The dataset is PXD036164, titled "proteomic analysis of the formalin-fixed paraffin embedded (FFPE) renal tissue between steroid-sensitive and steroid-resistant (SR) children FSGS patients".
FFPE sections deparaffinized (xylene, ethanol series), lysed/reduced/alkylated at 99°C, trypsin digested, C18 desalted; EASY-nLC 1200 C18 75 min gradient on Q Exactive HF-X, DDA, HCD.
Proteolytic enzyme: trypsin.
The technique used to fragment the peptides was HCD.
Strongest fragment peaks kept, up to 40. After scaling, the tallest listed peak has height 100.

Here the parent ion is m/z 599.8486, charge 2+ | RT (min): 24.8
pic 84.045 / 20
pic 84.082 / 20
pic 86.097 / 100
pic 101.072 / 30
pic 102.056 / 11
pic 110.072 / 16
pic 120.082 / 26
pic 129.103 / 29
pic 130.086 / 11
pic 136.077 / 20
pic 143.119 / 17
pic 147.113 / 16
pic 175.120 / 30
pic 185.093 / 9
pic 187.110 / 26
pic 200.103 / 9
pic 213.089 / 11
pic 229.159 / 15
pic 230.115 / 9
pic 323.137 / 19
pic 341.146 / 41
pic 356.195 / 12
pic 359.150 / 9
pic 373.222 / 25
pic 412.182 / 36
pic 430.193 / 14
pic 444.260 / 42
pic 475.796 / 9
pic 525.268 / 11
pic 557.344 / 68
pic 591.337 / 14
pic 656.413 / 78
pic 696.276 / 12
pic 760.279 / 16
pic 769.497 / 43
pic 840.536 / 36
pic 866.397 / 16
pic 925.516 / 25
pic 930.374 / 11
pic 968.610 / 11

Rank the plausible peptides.
1. ETQALVLAPTR - very high

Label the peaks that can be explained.
- 175.120: y1
- 373.222: y3
- 444.260: y4
- 557.344: y5
- 656.413: y6
- 769.497: y7
- 840.536: y8
- 430.193: b4
- 356.195: y3-NH3
- 475.796: y9-H2O(2+)
- 213.089: b2-H2O
- 341.146: b3-H2O
- 412.182: b4-H2O
- 525.268: b5-H2O
- 102.056: a1
- 591.337: prec-NH3(2+)
- 200.103: QA internal
- 230.115: TQ internal
- 84.045: immonium E-H2O
- 86.097: immonium L/I
- 101.072: immonium Q

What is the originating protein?
Eukaryotic initiation factor 4A-II (EIF4A2, Q14240), residues 101 to 111.

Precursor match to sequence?
+9.1 ppm, based on a calculated m/z of 599.8431.

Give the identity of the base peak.
At m/z 86.097: immonium L/I, corresponding to the immonium ion of leucine or isoleucine.

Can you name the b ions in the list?
b4.